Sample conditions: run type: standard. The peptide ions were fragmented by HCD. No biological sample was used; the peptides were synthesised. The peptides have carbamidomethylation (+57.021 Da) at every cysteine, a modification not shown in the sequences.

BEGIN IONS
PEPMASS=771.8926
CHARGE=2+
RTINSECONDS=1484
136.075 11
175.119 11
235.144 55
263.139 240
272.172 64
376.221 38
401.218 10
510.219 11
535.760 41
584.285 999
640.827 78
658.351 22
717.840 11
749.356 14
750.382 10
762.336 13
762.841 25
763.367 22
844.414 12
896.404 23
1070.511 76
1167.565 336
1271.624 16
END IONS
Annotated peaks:
ion	m/z
y1 +R	175.119
y2 +P	272.172
y3 +E	401.218
y5 +KE	658.351
y7 +AD	844.414
y9 +PE	1070.511
y9^2	535.760
y10 +P	1167.565
y10^2	584.285
y11^2 +I	640.827
b2 +VY	263.139
b3 +I	376.221
b11	1271.624
a2	235.144
internal PPEAD	510.219
imm Y	136.075
Leading candidate: VYIPPEADKEEPR
Assignment confidence: 99%
Other possibilities: nothing close
Calculated mass: 1541.7726 Da
Precursor mass error: -1.2 ppm
Intensity explained: 94%
Bond coverage: 8 of 12
Observed mass: 1541.771 Da
Residues the ladder does not order: V1-Y2, P5-E6, A7-D8, K9-E10